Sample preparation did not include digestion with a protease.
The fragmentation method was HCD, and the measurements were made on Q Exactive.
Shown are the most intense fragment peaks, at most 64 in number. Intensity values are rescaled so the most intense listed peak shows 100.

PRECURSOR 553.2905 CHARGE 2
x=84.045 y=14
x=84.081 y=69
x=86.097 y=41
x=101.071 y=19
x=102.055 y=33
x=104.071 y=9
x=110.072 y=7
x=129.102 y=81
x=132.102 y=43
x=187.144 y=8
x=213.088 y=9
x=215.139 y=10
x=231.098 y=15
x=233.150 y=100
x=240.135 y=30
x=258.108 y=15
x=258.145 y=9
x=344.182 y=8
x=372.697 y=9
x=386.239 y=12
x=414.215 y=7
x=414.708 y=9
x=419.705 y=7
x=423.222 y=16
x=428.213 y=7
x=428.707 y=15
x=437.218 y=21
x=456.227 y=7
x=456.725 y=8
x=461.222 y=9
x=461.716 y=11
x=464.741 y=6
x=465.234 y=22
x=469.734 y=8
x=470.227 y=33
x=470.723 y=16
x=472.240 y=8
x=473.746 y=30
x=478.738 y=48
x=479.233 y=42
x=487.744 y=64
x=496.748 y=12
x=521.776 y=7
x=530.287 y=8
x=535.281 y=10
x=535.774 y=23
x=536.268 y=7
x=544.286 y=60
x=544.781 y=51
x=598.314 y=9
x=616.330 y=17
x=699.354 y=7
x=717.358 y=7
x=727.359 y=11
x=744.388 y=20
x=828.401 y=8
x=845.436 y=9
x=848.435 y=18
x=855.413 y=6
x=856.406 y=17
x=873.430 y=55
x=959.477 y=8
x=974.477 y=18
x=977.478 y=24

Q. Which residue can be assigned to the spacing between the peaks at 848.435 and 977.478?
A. The two peaks differ by 129.043; this matches glutamate (E), residue mass 129.043.

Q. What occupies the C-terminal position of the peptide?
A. Leucine or isoleucine (L/I).

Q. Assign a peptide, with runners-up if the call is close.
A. {"KEKTEQETL": 0.99}

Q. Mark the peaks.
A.
84.045 imm E-18
84.081 imm K-17
86.097 imm L/I
101.071 imm Q
102.055 imm E
132.102 y1
213.088 internal TE-18
215.139 y2-18
231.098 internal TE
233.150 y2
240.135 b2-18
258.108 internal EQ
258.145 b2
344.182 y3-18
372.697 b6^2
386.239 b3
428.213 b7-18^2
428.707 b7-17^2
437.218 b7^2
472.240 y4-18
478.738 b8-18^2
479.233 b8-17^2
487.744 b8^2
544.286 precursor-18^2
544.781 precursor-17^2
598.314 b5-18
616.330 b5
727.359 b6-17
744.388 b6
845.436 a7
848.435 y7
855.413 b7-18
856.406 b7-17
873.430 b7
974.477 b8
977.478 y8

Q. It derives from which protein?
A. Sperm-associated antigen 5 (SPAG5, Q96R06), residues 893 to 901.

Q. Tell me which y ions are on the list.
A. y1, y2, y7 and y8.

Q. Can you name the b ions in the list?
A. b2, b3, b5, b6, b7 and b8.

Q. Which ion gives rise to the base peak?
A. At m/z 233.150: y2, corresponding to the last 2 residues (TL), charge 1+.